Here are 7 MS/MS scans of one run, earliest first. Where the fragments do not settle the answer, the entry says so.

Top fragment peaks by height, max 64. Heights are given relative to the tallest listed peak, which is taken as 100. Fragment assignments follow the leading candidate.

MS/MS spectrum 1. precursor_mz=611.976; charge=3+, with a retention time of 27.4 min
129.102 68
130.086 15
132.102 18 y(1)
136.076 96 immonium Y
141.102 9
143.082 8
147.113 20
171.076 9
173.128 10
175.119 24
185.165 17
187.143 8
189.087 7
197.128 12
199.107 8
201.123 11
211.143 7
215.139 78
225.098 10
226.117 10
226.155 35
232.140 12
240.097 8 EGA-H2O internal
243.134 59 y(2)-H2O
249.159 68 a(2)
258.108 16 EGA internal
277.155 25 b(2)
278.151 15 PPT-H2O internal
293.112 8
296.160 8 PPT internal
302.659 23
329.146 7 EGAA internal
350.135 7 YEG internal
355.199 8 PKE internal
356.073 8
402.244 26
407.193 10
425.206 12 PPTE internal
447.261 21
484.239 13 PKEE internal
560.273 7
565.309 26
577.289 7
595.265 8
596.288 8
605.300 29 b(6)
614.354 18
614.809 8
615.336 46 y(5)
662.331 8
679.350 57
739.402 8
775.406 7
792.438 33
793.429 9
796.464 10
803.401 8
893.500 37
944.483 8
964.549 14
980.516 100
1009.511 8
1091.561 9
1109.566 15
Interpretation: LYEGAAPPTESTPKEEL isolated at M+2
Chance of being right: 0.65
Runners-up: none of these (0.35)

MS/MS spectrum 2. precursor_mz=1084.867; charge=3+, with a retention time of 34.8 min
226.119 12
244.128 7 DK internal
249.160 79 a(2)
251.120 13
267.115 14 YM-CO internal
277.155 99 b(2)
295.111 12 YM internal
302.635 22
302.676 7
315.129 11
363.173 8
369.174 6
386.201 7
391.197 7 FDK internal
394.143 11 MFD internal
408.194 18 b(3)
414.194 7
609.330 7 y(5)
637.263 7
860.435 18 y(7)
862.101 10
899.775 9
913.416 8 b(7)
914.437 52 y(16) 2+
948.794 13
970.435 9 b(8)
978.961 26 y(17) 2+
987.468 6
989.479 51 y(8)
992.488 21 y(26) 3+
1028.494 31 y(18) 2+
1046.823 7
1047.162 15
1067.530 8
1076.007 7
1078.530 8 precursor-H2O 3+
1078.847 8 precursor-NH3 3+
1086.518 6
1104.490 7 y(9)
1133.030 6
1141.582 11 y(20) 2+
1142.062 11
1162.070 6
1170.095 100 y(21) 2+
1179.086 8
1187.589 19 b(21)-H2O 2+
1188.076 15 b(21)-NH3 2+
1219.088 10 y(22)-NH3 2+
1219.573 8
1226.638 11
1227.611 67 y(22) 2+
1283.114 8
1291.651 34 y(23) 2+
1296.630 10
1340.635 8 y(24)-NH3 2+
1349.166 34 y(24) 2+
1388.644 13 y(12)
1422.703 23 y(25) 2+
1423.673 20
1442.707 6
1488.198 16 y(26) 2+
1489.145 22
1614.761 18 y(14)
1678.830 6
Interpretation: IYMFDKDGLLVEGRPEGNIDEHNSTFVR isolated at M+1
Chance of being right: 0.99
Runners-up: none
Calculated monoisotopic mass: 3250.5717 Da | Explained intensity: 74% | From protein: Malic enzyme (A0A068Y2R7)

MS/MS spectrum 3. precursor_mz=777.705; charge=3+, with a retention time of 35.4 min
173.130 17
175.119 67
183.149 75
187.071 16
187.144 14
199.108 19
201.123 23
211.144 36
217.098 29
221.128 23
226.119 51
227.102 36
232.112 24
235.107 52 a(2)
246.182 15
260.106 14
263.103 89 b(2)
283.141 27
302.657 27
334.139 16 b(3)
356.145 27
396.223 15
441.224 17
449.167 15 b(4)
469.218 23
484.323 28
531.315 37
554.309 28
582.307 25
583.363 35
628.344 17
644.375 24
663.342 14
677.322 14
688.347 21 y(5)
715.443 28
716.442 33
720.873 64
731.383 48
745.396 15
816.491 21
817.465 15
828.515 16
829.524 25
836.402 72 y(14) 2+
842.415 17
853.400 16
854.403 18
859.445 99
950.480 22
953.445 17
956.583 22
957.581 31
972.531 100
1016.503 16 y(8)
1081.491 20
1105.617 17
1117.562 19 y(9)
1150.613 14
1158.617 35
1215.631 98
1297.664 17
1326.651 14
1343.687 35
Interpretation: FDADPLPEEAQTSLQHQFEK isolated at M+1
Chance of being right: 0.90
Runners-up: none
Calculated monoisotopic mass: 2329.0863 Da | Explained intensity: 15% | From protein: Phosphatidylinositol 4-kinase type 2 (EmuJ_000947300, A0A068YHH4)

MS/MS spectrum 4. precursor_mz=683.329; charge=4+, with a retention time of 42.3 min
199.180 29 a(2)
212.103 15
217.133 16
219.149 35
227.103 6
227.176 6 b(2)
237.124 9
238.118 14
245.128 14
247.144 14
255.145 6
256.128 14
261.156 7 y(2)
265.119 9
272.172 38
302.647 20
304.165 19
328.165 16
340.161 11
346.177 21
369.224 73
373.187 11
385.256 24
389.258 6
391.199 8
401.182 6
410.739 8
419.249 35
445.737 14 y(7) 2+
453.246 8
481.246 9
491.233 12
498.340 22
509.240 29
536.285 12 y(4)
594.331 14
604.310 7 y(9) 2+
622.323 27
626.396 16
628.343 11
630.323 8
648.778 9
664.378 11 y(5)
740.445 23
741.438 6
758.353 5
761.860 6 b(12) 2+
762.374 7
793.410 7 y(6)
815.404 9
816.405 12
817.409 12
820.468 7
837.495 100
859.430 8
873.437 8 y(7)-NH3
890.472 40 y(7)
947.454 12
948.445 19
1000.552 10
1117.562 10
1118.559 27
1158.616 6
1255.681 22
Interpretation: ILKDDVFHDFYEMWPEKFQNK isolated at M+1
Chance of being right: 0.90
Runners-up: none
Calculated monoisotopic mass: 2728.2996 Da | Explained intensity: 14% | From protein: Alpha-1,4 glucan phosphorylase (EmuJ_000501500, A0A068XZS0)

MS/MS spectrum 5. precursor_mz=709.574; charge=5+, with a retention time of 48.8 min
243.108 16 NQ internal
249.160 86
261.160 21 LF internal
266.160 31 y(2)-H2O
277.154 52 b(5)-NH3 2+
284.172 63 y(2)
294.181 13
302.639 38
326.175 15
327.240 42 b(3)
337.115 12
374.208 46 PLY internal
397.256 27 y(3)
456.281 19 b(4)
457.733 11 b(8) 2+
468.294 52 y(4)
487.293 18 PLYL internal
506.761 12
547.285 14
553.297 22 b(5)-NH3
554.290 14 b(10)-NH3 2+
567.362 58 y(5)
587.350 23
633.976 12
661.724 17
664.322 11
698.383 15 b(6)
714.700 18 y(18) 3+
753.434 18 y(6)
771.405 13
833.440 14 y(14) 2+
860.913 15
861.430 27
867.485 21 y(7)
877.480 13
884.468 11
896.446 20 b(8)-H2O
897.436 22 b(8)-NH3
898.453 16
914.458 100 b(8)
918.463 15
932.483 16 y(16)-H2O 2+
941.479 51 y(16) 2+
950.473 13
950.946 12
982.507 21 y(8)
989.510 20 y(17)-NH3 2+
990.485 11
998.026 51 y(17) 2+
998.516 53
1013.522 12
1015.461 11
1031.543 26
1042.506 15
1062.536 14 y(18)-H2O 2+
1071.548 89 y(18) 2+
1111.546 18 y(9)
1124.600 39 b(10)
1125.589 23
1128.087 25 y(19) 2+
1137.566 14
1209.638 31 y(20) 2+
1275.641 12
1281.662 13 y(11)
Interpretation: KVVENQTDPLYLFLSERLDGIEDNWVALHK isolated at M+2
Chance of being right: 0.99
Runners-up: none
Calculated monoisotopic mass: 3540.8253 Da | Explained intensity: 66% | From protein: Spectrin beta chain (EmuJ_000849000, A0A068YF82)

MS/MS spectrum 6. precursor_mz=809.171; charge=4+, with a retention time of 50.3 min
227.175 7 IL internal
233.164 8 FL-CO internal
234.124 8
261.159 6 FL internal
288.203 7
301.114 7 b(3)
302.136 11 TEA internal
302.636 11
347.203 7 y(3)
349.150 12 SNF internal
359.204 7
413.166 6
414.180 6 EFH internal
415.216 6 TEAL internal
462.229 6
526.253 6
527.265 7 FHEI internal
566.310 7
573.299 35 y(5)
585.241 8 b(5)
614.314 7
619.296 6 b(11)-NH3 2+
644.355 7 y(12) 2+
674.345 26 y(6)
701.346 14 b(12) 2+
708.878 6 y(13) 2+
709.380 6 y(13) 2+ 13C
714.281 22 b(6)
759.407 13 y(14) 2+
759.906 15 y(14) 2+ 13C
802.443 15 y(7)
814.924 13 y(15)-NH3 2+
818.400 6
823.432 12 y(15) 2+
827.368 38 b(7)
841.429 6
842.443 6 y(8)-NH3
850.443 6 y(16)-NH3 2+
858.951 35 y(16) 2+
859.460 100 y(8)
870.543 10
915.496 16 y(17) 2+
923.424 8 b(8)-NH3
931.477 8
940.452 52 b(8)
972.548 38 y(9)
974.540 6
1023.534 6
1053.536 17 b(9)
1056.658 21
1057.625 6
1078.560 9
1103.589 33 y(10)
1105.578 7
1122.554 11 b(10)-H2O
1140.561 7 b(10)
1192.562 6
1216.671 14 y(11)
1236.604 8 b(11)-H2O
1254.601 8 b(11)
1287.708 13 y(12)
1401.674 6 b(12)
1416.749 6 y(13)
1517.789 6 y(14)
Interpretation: NGEFHEILLSNFLAQTEALMLGKTPETAR isolated at M+3
Chance of being right: 0.99
Runners-up: none
Calculated monoisotopic mass: 3229.6441 Da | Explained intensity: 82% | From protein: Glucose-6-phosphate isomerase (PGI, A7LKP5)

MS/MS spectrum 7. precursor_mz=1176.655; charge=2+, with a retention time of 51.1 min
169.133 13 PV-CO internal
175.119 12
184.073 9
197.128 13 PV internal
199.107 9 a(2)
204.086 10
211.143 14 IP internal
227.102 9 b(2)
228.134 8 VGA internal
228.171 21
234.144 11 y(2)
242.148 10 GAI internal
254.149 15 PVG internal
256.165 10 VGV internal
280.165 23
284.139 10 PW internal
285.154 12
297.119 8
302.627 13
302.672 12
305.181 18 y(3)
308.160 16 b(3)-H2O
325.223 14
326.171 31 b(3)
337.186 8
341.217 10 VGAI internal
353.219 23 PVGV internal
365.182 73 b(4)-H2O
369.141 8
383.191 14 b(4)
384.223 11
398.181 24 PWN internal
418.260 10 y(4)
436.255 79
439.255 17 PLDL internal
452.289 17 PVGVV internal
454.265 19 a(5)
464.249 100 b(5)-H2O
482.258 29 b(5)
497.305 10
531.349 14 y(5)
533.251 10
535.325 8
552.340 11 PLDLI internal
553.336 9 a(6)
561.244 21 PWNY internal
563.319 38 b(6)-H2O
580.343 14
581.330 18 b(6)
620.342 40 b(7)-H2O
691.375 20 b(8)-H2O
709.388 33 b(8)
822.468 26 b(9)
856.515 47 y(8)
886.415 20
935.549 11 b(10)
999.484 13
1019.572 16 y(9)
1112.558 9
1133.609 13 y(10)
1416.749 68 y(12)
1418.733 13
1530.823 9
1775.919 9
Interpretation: EPVGVVGAIIPWNYPLDLIASK isolated at M+1
Chance of being right: 0.99
Runners-up: none
Calculated monoisotopic mass: 2350.2937 Da | Explained intensity: 72% | From protein: Aldehyde dehydrogenase mitochondrial (EmuJ_000389100, A0A068Y3K4)

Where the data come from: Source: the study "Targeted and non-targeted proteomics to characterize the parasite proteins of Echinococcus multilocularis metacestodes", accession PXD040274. Derived from Echinococcus multilocularis. Protease used: trypsin. Fragmentation type: HCD.